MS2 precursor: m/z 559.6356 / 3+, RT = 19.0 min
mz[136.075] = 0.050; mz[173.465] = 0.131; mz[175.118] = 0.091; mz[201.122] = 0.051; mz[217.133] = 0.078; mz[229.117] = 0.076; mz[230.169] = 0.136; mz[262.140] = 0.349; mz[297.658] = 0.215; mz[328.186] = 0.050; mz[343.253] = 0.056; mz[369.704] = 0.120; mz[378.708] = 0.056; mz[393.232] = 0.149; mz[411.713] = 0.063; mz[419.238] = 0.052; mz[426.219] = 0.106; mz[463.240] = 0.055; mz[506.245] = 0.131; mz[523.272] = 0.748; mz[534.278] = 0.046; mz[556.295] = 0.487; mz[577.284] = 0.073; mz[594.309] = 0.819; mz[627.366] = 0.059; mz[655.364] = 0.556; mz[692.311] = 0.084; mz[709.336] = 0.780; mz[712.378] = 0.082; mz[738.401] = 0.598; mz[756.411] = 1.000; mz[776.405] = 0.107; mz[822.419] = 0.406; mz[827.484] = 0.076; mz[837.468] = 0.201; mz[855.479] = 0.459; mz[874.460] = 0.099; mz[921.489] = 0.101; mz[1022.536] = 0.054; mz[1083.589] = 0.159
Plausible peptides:
* (tmt)-YYVTVIDAPGH(cam)R [75%]
* other [25%]
Precursor neutral mass: 1675.885 Da
Peak labels: y1 +R at 175.118, y3 +GH(cam) at 426.219, y4 +P at 523.272, y4++ at 262.140, y5 +A at 594.309, y5++ at 297.658, y6 +D at 709.336, y7 +I at 822.419, y7++ at 411.713, y8 +V at 921.489, y9 +T at 1022.536, b1 +(tmt)-Y at 393.232, b2 +Y at 556.295, b3 +V at 655.364, b4 +T at 756.411, b5 +V at 855.479, b7 +ID at 1083.589, y4-NH3 at 506.245, y5-NH3 at 577.284, y6-NH3 at 692.311, b4-H2O at 738.401, b5-H2O at 837.468, a3 at 627.366, a5 at 827.484, internal VT at 201.122, internal ID at 229.117, internal VID at 328.186, Imm-Y at 136.075, whole tag at 230.169

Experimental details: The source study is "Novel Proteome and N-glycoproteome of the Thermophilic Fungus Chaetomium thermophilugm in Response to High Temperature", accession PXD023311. Species: Thermochaetoides thermophila. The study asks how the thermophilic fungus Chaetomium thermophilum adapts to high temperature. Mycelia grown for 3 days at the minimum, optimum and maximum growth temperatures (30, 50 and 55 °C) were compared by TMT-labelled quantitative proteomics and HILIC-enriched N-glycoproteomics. Sample conditions: strain: CGMCC 3.17990; material: mycelium; medium: CCM medium; time: 3 days growth; temperature: 30, 50 and 55 °C mixed in one TMT set; fraction: 11. The sample was digested using trypsin. MS instrument: Q Exactive Plus | fragmentation: HCD.